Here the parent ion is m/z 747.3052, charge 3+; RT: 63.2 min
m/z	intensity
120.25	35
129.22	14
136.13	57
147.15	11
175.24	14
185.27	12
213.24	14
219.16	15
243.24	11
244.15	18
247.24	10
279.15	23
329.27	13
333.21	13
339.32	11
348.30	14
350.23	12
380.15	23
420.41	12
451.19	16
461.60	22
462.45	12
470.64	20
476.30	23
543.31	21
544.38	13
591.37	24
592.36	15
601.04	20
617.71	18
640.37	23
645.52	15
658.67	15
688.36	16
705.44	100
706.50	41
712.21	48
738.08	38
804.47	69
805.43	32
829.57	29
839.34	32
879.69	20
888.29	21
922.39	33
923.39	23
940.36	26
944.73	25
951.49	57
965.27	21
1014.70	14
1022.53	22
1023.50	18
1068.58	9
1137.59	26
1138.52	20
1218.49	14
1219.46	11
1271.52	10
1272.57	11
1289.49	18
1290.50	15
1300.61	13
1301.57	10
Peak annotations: 120.25 [immonium F] | 136.13 [immonium Y] | 147.15 [y1] | 333.21 [b3] | 348.30 [y3] | 476.30 [y4] | 543.31 [b9-H2O²⁺] | 591.37 [y5] | 640.37 [b5] | 645.52 [b11²⁺] | 688.36 [y6-NH3] | 705.44 [y6] | 706.50 [y6+i] | 804.47 [y7] | 805.43 [y7+i] | 839.34 [b7] | 922.39 [b8-H2O] | 940.36 [b8] | 951.49 [y8] | 1022.53 [y9] | 1023.50 [y9+i] | 1137.59 [y10] | 1138.52 [y10+i] | 1218.49 [b10] | 1219.46 [b10+i] | 1271.52 [b11-H2O] | 1289.49 [b11] | 1290.50 [b11+i] | 1300.61 [y11] | 1301.57 [y11+i]
Match: C[Carbamidomethyl]GDFC[Carbamidomethyl]QATYDAFVNDQNSK
Certainty: 0.99
Mods: carbamidomethylation on C1 and carbamidomethylation on C5
Residues whose order the peaks leave open: C1-D3, F4-C5, Q6-A7, N17-S18

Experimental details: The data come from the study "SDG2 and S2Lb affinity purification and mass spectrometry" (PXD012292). The sample is from Arabidopsis thaliana. Conditions of this sample: material: seedlings; time: 10 days old. The digest was prepared with trypsin. The spectra were recorded on Orbitrap Fusion. Low-resolution MS/MS; allow 0.5 m/z on fragment masses.